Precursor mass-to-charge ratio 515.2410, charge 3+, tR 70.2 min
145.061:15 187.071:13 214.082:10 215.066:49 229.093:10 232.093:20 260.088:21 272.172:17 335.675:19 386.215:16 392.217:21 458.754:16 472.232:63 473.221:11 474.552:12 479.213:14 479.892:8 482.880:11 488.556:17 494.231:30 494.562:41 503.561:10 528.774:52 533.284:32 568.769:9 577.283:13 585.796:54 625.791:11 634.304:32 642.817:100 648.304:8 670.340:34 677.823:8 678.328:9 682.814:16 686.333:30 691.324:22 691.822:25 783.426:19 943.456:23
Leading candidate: (+57.02)-DSNNLC(+57.02)LHFNPR (prob. 50%) / D(+57.02)SNNLC(+57.02)LHFNPR (prob. 35%)
The site of the modification is ambiguous.
From protein: Galectin-1 (Lgals1, P16045)
Explained peaks under the best match: a1 145.06 | NN internal 229.09 | a2 232.09 | b2 260.09 | y2 272.17 | y5++ 335.68 | y3 386.22 | y6++ 392.22 | y7++ 472.23 | y8++ 528.77 | y4 533.28 | y9-NH3++ 577.28 | y9++ 585.80 | y10-NH3++ 634.30 | y10++ 642.82 | y5 670.34 | y11-NH3++ 677.82 | y11-NH3++ isotope 678.33 | y11++ 686.33 | y6 783.43 | y7 943.46

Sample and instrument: The sample was taken from Mus musculus. Recorded for this sample: strain: immortalized bone-marrow-derived macrophages (iBMDM); material: cells; genotype: wild type; treatment: Pam3CSK4 priming then transfected Kdo2-lipid A (double stimulation); time: 6 h priming then 24 h transfection. The peptides come from proteins digested with trypsin. For these measurements the instrument was LTQ Orbitrap Elite and fragmentation was done by HCD.